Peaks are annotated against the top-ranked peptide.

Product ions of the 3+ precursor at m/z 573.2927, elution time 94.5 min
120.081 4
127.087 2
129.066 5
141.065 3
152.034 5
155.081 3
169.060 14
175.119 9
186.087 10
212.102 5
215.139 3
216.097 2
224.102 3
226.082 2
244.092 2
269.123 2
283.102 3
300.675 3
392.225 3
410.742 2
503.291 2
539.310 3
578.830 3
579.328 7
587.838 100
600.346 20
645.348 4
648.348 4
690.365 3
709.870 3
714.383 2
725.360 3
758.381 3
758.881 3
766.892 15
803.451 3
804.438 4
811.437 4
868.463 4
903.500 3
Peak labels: 600.346: y5; 175.119: y1; 868.463: y8; 811.437: y7; 120.081: immonium F; 300.675: y5(2+); 269.123: b3; 503.291: y4; 714.383: y6
Matches: {"NGPYSFALGPNPTVQR": "high", "GQNEDPGSLLTQFRR": "very low"}
The evidence is split between these peptides.
Mods: none | Precursor error: -1.2 ppm | Cleavages seen: 7 of 15 | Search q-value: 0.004 | Protein match: Cadherin-16 (Cdh16, O88338) | Organism: Mus musculus

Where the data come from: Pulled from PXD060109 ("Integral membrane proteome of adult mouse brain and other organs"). Organism of origin: Mus musculus. Recorded for this sample: genotype: wild type; material: kidney; extract: integral membrane fraction (carbonate-extracted); time: adult. Protein cleavage by trypsin.